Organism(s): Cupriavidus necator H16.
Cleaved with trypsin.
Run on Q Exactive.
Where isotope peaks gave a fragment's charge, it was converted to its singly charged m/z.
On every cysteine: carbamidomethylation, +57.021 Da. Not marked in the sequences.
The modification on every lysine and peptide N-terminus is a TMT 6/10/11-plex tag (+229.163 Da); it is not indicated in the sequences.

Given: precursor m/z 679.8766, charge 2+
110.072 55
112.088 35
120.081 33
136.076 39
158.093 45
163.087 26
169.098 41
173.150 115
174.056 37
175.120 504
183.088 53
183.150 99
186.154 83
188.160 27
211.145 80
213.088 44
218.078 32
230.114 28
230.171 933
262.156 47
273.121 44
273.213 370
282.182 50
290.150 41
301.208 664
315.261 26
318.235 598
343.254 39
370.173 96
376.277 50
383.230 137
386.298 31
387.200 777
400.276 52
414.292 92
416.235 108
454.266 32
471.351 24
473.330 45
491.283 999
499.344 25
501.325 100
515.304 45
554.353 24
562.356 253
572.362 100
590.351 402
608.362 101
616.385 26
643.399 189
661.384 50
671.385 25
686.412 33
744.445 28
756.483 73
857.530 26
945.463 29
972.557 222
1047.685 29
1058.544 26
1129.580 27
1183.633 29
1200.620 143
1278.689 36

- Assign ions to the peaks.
  y1+ at 175.120; y2+ at 290.150; y3+ at 387.200; y9+ at 945.463; y10+ at 1058.544; b1+ at 301.208; b2+ at 414.292; b3+ at 501.325; b4+ at 572.362; b5+ at 643.399; b6+ at 756.483; b7+ at 857.530; b8+ at 972.557; y1-NH3+ at 158.093; y2-NH3+ at 273.121; y3-NH3+ at 370.173; b4-H2O+ at 554.353; a1+ at 273.213; a2+ at 386.298; a3+ at 473.330; int DP at 213.088; int SAA at 230.114; immonium R-NH3 at 112.088; cleaved tag at 230.171

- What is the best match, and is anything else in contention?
  ALSAAITDPDR
Confidence: confident, 99%